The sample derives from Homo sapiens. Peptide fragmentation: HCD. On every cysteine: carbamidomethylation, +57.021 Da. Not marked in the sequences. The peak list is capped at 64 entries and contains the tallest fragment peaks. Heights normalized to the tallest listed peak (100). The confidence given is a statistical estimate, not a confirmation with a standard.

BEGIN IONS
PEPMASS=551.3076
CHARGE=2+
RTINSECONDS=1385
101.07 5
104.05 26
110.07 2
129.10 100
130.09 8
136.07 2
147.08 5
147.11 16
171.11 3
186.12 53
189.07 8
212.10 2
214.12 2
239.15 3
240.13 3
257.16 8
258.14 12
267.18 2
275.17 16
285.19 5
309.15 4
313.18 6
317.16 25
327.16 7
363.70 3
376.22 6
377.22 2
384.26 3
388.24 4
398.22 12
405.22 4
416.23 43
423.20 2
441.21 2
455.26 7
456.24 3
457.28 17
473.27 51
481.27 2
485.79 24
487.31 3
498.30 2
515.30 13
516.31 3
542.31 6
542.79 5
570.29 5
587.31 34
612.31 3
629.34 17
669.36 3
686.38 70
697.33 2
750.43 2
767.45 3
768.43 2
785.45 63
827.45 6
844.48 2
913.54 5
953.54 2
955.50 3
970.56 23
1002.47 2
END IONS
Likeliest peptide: MGKVVNPTQK - 0.99
PTMs: none
Formula: C47H84N14O14S
Monoisotopic mass: 1100.6012 Da
Explained intensity: 94%
Cleavages seen: 9 of 9
Order taken from the database: none
Peak identities: 147.11 is y1 | 275.17 is y2 | 376.22 is y3 | 473.27 is y4 | 587.31 is y5 | 686.38 is y6 | 785.45 is y7 | 913.54 is y8 | 457.28 is y8++ | 970.56 is y9 | 485.79 is y9++ | 189.07 is b2 | 317.16 is b3 | 416.23 is b4 | 515.30 is b5 | 629.34 is b6 | 363.70 is b7++ | 827.45 is b8 | 955.50 is b9 | 129.10 is y1-H2O | 130.09 is y1-NH3 | 257.16 is y2-H2O | 258.14 is y2-NH3 | 455.26 is y4-H2O | 456.24 is y4-NH3 | 570.29 is y5-NH3 | 669.36 is y6-NH3 | 953.54 is y9-NH3 | 398.22 is b4-H2O | 612.31 is b6-NH3 | 405.22 is b8-H2O++ | 388.24 is a4 | 487.31 is a5 | 542.31 is precursor-H2O++ | 542.79 is precursor-NH3++ | 186.12 is int(GK) | 212.10 is int(NP) | 214.12 is int(VN) | 285.19 is int(GKV) | 309.15 is int(PTQ-H2O) | 313.18 is int(VVN) | 327.16 is int(PTQ) | 384.26 is int(GKVV) | 441.21 is int(NPTQ) | 101.07 is immonium Q | 104.05 is immonium M